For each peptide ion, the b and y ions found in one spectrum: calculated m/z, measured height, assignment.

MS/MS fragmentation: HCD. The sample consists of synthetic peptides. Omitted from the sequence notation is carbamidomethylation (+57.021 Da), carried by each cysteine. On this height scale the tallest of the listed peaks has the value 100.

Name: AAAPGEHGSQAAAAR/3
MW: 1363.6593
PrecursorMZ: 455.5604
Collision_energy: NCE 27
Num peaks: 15
143.081 32 b2
175.119 3 y1
214.119 10 b3
246.156 2 y2
317.193 3 y3
388.230 5 y4
434.723 10 y9^2
459.267 7 y5
527.755 13 y11^2
576.281 100 y12^2
611.800 36 y13^2
634.294 2 b7
647.318 7 y14^2
731.379 7 y8
1054.502 1 y11

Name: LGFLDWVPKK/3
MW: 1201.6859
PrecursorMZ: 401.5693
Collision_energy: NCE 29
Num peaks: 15
147.113 7 y1
171.113 15 b2
186.634 4 y3^2
275.208 9 y2
318.181 7 b3
329.208 5 y5^2
372.261 100 y3
443.263 13 y7^2
471.329 15 y4
516.797 7 y8^2
545.308 22 y9^2
546.292 8 b5
657.408 21 y5
772.435 41 y6
885.519 21 y7

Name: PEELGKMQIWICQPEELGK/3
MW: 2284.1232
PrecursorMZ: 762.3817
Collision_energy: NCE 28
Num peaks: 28
147.113 24 y1
204.134 21 y2
227.103 50 b2
317.218 12 y3
356.145 45 b3
446.261 12 y4
457.226 13 b8^2
469.229 28 b4
480.726 18 y8^2
513.768 24 b9^2
537.268 10 y9^2
606.808 35 b10^2
654.346 13 b6
663.350 30 b11^2
672.356 100 y6
743.365 21 b12^2
800.415 25 y7
807.394 13 b13^2
908.958 20 y15^2
913.445 22 b8
960.445 94 y8
965.500 27 y16^2
1026.529 33 b9
1030.021 41 y17^2
1073.530 61 y9
1094.542 20 y18^2
1212.608 18 b10
1259.609 42 y10